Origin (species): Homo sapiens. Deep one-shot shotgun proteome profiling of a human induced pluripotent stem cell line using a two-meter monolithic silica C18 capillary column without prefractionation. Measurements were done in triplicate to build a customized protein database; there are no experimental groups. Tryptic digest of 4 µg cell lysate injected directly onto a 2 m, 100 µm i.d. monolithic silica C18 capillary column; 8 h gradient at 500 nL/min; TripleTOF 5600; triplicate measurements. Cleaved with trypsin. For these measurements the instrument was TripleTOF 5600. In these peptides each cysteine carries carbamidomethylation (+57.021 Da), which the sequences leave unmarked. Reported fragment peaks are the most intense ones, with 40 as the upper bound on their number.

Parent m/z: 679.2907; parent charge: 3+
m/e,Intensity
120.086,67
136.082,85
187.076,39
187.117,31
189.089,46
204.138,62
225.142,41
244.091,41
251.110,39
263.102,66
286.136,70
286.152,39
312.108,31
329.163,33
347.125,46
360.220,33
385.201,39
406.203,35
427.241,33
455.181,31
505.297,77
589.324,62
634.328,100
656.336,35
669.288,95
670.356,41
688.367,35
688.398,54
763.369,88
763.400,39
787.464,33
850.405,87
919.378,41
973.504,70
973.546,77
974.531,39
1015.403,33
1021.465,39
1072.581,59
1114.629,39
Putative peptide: FDYSGVGSSDGNSEESTLGK 90%
Modified residues: none | Chemical formula: C84H126N22O37 | Precursor error: -7.4 ppm | Explained intensity: 24% | Backbone bonds with an ion: 6 of 19 | From protein: Palmitoyl-protein thioesterase ABHD10, mitochondrial (ABHD10, Q9NUJ1) | Residues: 110-129 | Precursor neutral mass: 2034.850 Da | Residues the ladder does not order: F1-D2, Y3-V6, G7-D10, G11-N12, S16-K20
Annotated peaks:
263.102 → b2
505.297 → y5
669.288 → b6
763.369 → y7
850.405 → y8
1015.403 → b10
1021.465 → y10